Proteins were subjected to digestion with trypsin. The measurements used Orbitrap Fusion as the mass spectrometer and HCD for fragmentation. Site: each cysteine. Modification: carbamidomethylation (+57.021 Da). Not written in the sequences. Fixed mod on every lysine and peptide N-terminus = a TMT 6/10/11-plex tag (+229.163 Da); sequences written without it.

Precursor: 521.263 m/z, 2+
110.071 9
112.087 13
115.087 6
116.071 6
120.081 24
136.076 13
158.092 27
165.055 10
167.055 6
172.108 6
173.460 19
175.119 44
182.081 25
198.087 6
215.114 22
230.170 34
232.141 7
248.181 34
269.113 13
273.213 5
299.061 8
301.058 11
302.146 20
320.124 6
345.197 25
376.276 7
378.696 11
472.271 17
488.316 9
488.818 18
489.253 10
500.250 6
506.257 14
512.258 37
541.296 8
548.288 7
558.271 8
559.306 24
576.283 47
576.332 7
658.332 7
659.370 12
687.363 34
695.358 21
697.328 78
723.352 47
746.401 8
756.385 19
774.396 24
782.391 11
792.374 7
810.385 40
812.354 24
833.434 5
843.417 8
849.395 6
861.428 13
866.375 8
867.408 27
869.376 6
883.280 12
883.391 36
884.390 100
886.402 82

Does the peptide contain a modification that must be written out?
No modification to report.

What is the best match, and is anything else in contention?
1. DGSSFSGR, secure

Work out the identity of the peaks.
y(7) 697.328; b(4) 576.283; b(5) 723.352; y(1) 175.119; b(6) 810.385; precursor-H2O²⁺ 512.258; tag ion 230.170; y(1)-NH3 158.092; b(7) 867.408; b(1) 345.197; imm(F) 120.081; y(2)-NH3 215.114; a(5) 695.358; y(3)-NH3 302.146; imm(R-NH3) 112.087; a(6) 782.391; b(3) 489.253; b(4)-H2O 558.271; b(6)-H2O 792.374; y(2) 232.141; a(4) 548.288; b(7)-H2O 849.395

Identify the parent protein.
Adipocyte plasma membrane-associated protein (APMAP, Q9HDC9), residues 30 to 37.

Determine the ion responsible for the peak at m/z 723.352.
The peak at m/z 723.352 is b(5): the first 5 residues (DGSSF), charge 1+.

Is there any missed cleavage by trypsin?
Zero missed sites.